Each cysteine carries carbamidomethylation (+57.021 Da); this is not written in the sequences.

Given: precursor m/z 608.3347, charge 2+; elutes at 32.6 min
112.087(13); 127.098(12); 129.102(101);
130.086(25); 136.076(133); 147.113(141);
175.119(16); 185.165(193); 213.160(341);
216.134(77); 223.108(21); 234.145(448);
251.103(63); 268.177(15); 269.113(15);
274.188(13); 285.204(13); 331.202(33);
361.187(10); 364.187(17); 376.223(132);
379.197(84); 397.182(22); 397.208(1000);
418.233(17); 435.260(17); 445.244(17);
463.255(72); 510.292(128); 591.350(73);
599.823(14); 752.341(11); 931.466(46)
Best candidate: not identified

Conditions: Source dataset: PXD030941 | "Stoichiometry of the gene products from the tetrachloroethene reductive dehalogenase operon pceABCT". The specimen is from Dehalobacter restrictus. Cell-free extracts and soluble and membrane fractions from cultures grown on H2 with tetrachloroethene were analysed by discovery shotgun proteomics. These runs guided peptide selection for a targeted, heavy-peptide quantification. Digestion protease: trypsin. Instrument and fragmentation method: Orbitrap Exploris 480, HCD.